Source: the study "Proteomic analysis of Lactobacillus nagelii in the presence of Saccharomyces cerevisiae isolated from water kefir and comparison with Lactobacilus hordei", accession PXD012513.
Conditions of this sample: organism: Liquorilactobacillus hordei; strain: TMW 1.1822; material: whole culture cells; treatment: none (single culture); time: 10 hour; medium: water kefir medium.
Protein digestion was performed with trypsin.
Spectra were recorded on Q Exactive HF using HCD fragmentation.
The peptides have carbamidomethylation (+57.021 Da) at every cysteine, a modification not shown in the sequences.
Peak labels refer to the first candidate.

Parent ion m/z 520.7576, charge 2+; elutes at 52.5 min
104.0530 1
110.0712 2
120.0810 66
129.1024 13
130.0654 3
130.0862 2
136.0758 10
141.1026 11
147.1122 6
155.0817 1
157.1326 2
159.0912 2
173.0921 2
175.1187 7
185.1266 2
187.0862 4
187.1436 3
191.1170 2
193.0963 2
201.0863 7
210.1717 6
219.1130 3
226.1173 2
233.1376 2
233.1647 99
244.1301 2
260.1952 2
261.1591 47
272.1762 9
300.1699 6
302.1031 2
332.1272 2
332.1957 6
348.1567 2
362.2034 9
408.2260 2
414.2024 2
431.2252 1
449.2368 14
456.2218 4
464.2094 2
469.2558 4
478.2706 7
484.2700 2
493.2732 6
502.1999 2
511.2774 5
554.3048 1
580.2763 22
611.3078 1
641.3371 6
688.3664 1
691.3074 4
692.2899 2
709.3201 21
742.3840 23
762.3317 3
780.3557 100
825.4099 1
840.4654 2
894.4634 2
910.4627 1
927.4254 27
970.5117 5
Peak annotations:
immonium M	104.0530
immonium F	120.0810
y(1)-H2O	129.1024
y(1)-NH3	130.0862
y(1)	147.1122
int. AE-CO	173.0921
int. FA-CO	191.1170
int. AE	201.0863
int. FA	219.1130
a(2)	233.1647
y(2)-NH3	244.1301
b(2)	261.1591
int. AEM	332.1272
b(3)	332.1957
int. FAE	348.1567
y(3)	362.2034
y(4)-H2O	431.2252
y(4)	449.2368
y(8)^2	464.2094
y(5)	580.2763
y(6)-H2O	691.3074
y(6)-NH3	692.2899
y(6)	709.3201
y(7)-H2O	762.3317
b(7)	780.3557
y(8)	927.4254
Match: LFAEMSTNK
Estimated confidence: very strong, 99%
Modified residues: none
Monoisotopic mass: 1039.5008 Da
Share of listed intensity explained: 75%
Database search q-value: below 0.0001
From protein: Peptide ABC transporter ATP-binding protein (BSQ49_01075, A0A3S6QMV0)
Residues: 337-345
Precursor neutral mass: 1039.501 Da
Stretches of unproven order: none